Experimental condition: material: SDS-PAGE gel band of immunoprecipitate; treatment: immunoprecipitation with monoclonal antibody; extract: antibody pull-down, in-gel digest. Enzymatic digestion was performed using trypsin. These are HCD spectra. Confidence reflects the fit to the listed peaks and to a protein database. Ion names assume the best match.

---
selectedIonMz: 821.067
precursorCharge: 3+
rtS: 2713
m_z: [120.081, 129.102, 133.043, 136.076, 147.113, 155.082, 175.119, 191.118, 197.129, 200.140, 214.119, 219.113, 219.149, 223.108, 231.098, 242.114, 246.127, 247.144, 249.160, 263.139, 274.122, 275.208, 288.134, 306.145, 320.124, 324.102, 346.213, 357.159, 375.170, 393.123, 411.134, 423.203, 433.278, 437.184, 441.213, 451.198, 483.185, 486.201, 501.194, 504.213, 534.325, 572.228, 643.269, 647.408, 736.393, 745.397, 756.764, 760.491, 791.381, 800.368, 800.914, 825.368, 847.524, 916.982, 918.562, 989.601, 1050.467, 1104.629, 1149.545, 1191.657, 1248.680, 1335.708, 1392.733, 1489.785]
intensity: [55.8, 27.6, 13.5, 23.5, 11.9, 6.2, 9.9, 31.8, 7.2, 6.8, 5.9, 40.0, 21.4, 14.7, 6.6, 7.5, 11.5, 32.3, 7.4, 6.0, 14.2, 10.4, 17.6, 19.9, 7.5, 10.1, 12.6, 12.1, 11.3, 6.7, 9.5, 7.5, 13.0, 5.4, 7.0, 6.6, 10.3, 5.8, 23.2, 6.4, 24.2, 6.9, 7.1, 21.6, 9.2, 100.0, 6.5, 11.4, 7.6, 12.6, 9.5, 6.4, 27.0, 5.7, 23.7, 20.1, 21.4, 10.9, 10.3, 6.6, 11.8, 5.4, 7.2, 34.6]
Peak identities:
147.113,y1
275.208,y2
433.278,y4
534.325,y5
647.408,y6
760.491,y7
847.524,y8
918.562,y9
989.601,y10
1104.629,y11
1191.657,y12
1248.680,y13
1335.708,y14
1392.733,y15
1489.785,y16
745.397,y16++
916.982,y19++
219.113,b2
306.145,b3
129.102,y1-H2O
736.393,y16-H2O++
800.914,y17-H2O++
288.134,b3-H2O
451.198,b4-H2O
825.368,b7-H2O
191.118,a2
155.082,int PG
200.140,int AK
231.098,int TE
242.114,int PGS
246.127,int C[Carbamidomethyl]L-CO
274.122,int C[Carbamidomethyl]L
324.102,int YC[Carbamidomethyl]
357.159,int C[Carbamidomethyl]LT-H2O
375.170,int C[Carbamidomethyl]LT
393.123,int SYC[Carbamidomethyl]-H2O
411.134,int SYC[Carbamidomethyl]
437.184,int YC[Carbamidomethyl]L
501.194,int PGSGSD
504.213,int C[Carbamidomethyl]LTE
120.081,imm F
133.043,imm C(cam)
136.076,imm Y
Likeliest peptide: FASYC[Carbamidomethyl]LTEPGSGSDAASLLTSAKK
Match confidence: 0.99
Modifications: carbamidomethylation on C5
Molecular formula: C106H169N27O38S
Theoretical neutral mass: 2460.1843 Da
Backbone bonds with an ion: 18 of 23
Source protein: Isobutyryl-CoA dehydrogenase, mitochondrial (ACAD8, Q9UKU7)
Residues: 155-178
Stretches of unproven order: F1-A2, Y4-C5, L6-E8, S21-A22